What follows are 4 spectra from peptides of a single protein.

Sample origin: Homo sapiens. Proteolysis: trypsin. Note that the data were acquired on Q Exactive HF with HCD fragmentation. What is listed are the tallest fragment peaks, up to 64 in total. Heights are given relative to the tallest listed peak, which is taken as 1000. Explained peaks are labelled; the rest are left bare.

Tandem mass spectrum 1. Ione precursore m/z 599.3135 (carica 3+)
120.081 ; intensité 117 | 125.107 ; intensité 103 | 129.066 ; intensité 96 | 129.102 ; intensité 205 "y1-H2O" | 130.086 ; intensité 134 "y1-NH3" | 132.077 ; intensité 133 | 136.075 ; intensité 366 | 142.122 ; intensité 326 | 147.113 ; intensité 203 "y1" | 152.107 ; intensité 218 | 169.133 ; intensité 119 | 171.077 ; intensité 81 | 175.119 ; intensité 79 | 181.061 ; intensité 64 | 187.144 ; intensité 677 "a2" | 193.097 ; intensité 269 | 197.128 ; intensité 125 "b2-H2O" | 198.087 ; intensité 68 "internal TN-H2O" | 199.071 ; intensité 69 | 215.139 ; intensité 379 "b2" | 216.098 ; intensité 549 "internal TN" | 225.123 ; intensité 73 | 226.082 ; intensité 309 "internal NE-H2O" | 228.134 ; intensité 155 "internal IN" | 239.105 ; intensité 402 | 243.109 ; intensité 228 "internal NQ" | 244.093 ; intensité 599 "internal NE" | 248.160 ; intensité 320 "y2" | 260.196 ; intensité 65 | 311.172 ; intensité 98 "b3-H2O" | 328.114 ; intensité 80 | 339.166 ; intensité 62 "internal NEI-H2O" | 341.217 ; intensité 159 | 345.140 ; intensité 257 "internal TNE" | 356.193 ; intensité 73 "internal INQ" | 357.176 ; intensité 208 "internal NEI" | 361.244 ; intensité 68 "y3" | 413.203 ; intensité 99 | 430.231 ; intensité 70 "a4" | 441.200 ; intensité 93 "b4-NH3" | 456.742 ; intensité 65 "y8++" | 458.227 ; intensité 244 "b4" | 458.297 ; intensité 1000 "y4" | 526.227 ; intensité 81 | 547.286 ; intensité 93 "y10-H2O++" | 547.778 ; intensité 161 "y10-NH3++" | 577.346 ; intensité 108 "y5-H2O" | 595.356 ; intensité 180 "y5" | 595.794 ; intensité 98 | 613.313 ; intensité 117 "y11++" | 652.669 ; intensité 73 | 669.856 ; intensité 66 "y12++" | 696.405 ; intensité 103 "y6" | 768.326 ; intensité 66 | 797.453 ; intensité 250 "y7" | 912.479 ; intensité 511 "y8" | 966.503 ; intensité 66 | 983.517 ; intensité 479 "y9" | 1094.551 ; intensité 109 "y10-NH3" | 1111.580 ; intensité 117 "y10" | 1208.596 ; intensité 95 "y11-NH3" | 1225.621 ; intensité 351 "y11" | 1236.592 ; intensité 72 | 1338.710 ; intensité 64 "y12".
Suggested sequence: LTNEINQADTTHPLTK (confident)

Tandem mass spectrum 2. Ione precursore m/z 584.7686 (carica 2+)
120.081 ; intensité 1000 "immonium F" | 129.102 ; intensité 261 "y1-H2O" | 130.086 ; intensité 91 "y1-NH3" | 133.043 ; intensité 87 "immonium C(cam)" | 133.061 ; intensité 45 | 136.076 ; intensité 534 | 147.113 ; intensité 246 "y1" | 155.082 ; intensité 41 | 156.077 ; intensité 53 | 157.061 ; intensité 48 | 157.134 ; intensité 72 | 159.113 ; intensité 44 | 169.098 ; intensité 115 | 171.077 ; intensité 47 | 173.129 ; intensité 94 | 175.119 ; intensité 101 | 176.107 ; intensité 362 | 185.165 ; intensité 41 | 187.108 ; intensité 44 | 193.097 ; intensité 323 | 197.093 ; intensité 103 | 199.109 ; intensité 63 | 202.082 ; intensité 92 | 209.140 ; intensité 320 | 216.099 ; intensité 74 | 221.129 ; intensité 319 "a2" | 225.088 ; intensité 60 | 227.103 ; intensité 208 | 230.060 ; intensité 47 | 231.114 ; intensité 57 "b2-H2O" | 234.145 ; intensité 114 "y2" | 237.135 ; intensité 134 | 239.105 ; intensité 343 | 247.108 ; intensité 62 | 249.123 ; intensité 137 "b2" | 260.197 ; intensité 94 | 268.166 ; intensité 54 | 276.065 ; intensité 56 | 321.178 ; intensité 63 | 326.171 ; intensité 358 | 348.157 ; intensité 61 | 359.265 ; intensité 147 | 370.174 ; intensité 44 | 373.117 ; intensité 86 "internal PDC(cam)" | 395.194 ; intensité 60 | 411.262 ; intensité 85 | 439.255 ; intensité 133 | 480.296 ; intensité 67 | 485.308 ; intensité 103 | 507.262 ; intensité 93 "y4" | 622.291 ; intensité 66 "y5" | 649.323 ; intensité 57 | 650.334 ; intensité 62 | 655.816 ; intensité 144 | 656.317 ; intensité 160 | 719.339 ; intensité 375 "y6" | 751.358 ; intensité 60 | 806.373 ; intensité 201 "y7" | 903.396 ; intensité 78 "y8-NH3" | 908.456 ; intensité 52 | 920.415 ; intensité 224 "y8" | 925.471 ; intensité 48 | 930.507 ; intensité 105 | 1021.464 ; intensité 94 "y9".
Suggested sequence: FTNSPDC(cam)LSK (confident)

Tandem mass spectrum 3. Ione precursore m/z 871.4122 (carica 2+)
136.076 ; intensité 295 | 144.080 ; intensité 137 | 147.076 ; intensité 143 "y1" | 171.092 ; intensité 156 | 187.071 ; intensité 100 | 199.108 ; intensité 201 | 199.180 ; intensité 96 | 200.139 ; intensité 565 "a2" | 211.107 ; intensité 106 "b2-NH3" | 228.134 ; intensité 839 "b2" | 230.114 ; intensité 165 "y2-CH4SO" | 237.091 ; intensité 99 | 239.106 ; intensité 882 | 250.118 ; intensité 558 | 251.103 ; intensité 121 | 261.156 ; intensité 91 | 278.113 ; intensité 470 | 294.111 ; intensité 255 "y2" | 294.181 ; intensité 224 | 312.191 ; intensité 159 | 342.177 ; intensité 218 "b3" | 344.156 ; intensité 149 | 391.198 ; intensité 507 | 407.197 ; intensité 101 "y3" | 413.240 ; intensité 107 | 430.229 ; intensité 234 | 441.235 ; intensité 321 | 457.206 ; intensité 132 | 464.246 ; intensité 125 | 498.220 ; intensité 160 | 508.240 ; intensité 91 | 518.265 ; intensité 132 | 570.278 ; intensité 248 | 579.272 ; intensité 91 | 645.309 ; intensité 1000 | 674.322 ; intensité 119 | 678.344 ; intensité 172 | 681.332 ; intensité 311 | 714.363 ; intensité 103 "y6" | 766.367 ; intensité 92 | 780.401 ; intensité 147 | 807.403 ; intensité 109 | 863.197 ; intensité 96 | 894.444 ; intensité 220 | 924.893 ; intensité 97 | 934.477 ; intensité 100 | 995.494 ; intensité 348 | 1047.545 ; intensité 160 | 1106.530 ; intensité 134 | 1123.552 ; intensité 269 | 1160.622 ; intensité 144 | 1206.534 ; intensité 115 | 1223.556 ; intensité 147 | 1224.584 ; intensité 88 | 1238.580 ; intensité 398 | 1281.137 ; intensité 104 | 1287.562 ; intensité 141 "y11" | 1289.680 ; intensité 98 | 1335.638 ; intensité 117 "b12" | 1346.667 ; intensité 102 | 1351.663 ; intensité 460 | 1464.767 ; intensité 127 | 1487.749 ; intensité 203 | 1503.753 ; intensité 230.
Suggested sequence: NLNLNDESQHGLLM(ox)Q (confident)

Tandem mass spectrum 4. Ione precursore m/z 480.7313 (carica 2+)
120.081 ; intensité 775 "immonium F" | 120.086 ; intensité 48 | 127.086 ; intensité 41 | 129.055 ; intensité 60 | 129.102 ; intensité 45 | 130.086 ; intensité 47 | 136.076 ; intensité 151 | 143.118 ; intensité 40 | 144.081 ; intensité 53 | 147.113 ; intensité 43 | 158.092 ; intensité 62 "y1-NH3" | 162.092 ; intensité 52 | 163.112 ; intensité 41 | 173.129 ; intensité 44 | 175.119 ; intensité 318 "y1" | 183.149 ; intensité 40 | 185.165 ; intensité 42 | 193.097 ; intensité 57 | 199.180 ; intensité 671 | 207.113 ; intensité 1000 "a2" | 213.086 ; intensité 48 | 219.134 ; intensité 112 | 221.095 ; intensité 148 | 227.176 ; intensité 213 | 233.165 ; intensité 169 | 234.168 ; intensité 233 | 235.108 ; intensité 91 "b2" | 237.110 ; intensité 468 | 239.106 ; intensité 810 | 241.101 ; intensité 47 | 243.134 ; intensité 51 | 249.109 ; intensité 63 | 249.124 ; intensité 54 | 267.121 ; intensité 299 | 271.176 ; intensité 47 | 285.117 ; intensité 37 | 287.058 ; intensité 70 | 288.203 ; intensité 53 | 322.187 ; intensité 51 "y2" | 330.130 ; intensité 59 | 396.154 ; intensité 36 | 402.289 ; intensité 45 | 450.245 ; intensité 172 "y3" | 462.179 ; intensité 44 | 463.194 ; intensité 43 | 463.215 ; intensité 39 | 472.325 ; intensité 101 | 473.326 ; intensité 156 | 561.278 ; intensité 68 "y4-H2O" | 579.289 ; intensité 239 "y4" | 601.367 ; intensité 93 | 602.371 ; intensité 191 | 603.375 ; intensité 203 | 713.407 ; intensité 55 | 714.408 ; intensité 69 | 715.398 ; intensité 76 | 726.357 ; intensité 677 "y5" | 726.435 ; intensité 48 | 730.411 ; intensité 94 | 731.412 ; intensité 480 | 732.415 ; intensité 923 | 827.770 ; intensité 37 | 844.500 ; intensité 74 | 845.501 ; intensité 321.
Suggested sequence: SFFEQFR (confident)

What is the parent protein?
Exportin-7 (XPO7, Q9UIA9).

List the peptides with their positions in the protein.
FTNSPDCLSK (37-46), LTNEINQADTTHPLTK (158-173), NLNLNDESQHGLLMQ (204-218), SFFEQFR (552-558).

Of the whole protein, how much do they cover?
The covered part amounts to 48 of 1087 residues (4%).